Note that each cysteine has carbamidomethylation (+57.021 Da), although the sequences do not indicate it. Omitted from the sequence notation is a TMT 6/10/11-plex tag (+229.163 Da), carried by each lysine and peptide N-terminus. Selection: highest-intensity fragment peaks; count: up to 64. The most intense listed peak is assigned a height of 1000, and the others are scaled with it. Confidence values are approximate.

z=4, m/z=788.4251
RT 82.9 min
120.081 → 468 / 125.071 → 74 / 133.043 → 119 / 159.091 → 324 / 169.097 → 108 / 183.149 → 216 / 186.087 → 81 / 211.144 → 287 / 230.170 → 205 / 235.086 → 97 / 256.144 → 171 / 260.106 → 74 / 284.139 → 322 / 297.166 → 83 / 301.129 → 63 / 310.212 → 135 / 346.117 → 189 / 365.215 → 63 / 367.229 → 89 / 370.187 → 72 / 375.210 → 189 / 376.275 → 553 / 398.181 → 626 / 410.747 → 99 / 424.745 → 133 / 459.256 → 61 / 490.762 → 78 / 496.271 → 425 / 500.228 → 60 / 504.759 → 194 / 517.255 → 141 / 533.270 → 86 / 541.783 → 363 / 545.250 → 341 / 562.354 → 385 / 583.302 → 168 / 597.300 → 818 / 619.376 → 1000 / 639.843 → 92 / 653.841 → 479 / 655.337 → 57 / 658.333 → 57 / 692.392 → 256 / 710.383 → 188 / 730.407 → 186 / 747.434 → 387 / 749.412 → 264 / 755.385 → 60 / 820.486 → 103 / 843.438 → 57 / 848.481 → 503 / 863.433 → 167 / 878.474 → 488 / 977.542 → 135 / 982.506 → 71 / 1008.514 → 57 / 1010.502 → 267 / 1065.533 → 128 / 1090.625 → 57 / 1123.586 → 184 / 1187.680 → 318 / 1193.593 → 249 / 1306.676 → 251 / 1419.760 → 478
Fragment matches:
376.275: y1
562.354: y2
619.376: y3
747.434: y4
878.474: y5
977.542: y6
1090.625: y7
1187.680: y8
367.229: b1
496.271: b2
297.166: b3++
692.392: b4
749.412: b5
375.210: b5++
848.481: b6
424.745: b6++
1008.514: b7
504.759: b7++
1065.533: b8
533.270: b8++
1193.593: b9
597.300: b9++
1306.676: b10
653.841: b10++
1419.760: b11
710.383: b11++
982.506: b15++
730.407: y4-NH3
843.438: b13-NH3++
820.486: a6
183.149: internal IP-CO
186.087: internal GQ
211.144: internal IP
256.144: internal PW-CO
260.106: internal VC
284.139: internal PW
301.129: internal WN
310.212: internal PLV
346.117: internal CGQ
398.181: internal PWN
545.250: internal PWNF
755.385: internal PWNFPL
120.081: Imm-F
133.043: Imm-C(cam)
159.091: Imm-W
230.170: tag ion
First choice: HEPVGVCGQIIPWNFPLVMQGWK (99%)
Calculated monoisotopic mass: 3149.6713 Da; Matched intensity: 85%; Species: Mus musculus; Neutral mass: 3149.671 Da

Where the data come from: Sample species: Mus musculus. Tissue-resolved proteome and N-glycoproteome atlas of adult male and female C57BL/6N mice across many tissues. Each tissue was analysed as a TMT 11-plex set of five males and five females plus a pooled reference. The sample: strain: C57BL/6N; sex: male and female mixed in TMT set. Cleavage enzyme: trypsin. Which instrument and fragmentation? Orbitrap Exploris 240 and HCD.